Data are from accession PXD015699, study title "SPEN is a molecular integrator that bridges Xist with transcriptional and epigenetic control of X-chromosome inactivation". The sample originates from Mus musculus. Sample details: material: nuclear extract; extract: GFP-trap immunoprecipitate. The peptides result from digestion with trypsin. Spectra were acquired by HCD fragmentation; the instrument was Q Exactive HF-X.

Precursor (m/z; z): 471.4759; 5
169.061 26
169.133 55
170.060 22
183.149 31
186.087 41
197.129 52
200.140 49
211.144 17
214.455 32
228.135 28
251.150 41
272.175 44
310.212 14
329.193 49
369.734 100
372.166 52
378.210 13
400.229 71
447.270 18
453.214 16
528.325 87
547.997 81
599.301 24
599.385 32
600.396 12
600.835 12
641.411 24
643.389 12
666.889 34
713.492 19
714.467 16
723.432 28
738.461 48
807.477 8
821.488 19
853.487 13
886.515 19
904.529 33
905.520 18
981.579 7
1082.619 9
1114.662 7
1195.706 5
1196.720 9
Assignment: GQWINLPVLHLTKDPLKAPGR (confident)
Mods: none
Chemical formula: C109H177N31O27
Monoisotopic mass: 2352.3430 Da
Share of listed intensity explained: 74%
Backbone bonds with an ion: 13 of 20
Organism: Mus musculus
Measured neutral mass: 2352.343 Da
Residues the ladder does not order: G1-Q2, I4-L6, P7-V8, L11-T12, P19-R21
Assignments:
169.061 26 b2-NH3+
169.133 55 internal PV-CO
170.060 22 ?
183.149 31 internal LP-CO
186.087 41 b2+
197.129 52 internal PV
200.140 49 internal KA
211.144 17 internal LP
214.455 32 ?
228.135 28 internal IN
251.150 41 internal LH
272.175 44 ?
310.212 14 internal LPV
329.193 49 y3+
369.734 100 y7++
372.166 52 b3+
378.210 13 ?
400.229 71 y4+
447.270 18 internal PVLH
453.214 16 ?
528.325 87 y5+
547.997 81 y15+++
599.301 24 ?
599.385 32 ?
600.396 12 ?
600.835 12 ?
641.411 24 y6+
643.389 12 ?
666.889 34 y12++
713.492 19 ?
714.467 16 ?
723.432 28 y13++
738.461 48 y7+
807.477 8 ?
821.488 19 y15++
853.487 13 y8+
886.515 19 ?
904.529 33 ?
905.520 18 ?
981.579 7 y9+
1082.619 9 ?
1114.662 7 ?
1195.706 5 y11+
1196.720 9 ?